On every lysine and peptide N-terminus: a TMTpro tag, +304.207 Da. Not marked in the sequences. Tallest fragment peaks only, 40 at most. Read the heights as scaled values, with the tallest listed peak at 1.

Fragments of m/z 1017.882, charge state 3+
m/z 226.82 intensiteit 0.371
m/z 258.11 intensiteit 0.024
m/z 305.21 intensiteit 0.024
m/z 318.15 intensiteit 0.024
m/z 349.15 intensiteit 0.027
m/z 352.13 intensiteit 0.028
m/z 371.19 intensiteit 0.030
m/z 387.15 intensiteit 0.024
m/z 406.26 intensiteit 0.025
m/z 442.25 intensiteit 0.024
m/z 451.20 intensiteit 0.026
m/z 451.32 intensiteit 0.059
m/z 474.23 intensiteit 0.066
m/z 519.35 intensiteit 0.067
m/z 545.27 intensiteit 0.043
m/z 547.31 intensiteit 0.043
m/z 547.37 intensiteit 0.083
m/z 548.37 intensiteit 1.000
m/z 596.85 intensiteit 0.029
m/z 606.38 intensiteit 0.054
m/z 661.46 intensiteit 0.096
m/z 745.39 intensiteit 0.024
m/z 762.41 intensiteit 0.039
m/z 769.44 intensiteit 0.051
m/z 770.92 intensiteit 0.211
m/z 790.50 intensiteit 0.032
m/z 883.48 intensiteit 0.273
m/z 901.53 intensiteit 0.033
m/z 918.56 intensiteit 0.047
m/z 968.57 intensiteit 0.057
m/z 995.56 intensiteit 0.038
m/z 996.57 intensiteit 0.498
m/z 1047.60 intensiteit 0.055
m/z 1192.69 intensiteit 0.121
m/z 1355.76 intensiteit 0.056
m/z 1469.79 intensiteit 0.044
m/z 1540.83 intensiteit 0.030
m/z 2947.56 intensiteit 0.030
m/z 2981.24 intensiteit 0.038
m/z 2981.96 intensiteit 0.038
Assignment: TISYNLPVYNAFGM[Oxidation]IEQEIPK (confidence 0.99)
PTMs: oxidation on M14; Elemental formula: C128[13C]14H221N27[15N]4O40S; Calculated mass: 3050.6284 Da; Share of listed intensity explained: 74%; Backbone bonds with an ion: 16 of 20; Precursor neutral mass: 3050.624 Da; Order not fixed by the main ion series: P7-V8, F12-I15
Interpreted peaks:
m/z 226.82 intensiteit 0.371 <none>
m/z 258.11 intensiteit 0.024 <internal-EQ>
m/z 305.21 intensiteit 0.024 <whole tag>
m/z 318.15 intensiteit 0.024 <internal-GM[Oxidation]I>
m/z 349.15 intensiteit 0.027 <internal-YNA>
m/z 352.13 intensiteit 0.028 <internal-FGM[Oxidation]>
m/z 371.19 intensiteit 0.030 <internal-IEQ>
m/z 387.15 intensiteit 0.024 <internal-EQE>
m/z 406.26 intensiteit 0.025 <b1+>
m/z 442.25 intensiteit 0.024 <none>
m/z 451.20 intensiteit 0.026 <none>
m/z 451.32 intensiteit 0.059 <y1+>
m/z 474.23 intensiteit 0.066 <internal-PVYN>
m/z 519.35 intensiteit 0.067 <b2+>
m/z 545.27 intensiteit 0.043 <internal-PVYNA>
m/z 547.31 intensiteit 0.043 <none>
m/z 547.37 intensiteit 0.083 <none>
m/z 548.37 intensiteit 1.000 <y2+>
m/z 596.85 intensiteit 0.029 <none>
m/z 606.38 intensiteit 0.054 <b3+>
m/z 661.46 intensiteit 0.096 <y3+>
m/z 745.39 intensiteit 0.024 <none>
m/z 762.41 intensiteit 0.039 <none>
m/z 769.44 intensiteit 0.051 <b4+>
m/z 770.92 intensiteit 0.211 <none>
m/z 790.50 intensiteit 0.032 <y4+>
m/z 883.48 intensiteit 0.273 <b5+>
m/z 901.53 intensiteit 0.033 <y5-NH3+>
m/z 918.56 intensiteit 0.047 <y5+>
m/z 968.57 intensiteit 0.057 <a6+>
m/z 995.56 intensiteit 0.038 <none>
m/z 996.57 intensiteit 0.498 <b6+>
m/z 1047.60 intensiteit 0.055 <y6+>
m/z 1192.69 intensiteit 0.121 <b8+>
m/z 1355.76 intensiteit 0.056 <b9+>
m/z 1469.79 intensiteit 0.044 <b10+>
m/z 1540.83 intensiteit 0.030 <b11+>
m/z 2947.56 intensiteit 0.030 <none>
m/z 2981.24 intensiteit 0.038 <none>
m/z 2981.96 intensiteit 0.038 <none>

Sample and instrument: Enzyme: trypsin. Mass spectrometer used: Orbitrap Fusion Lumos.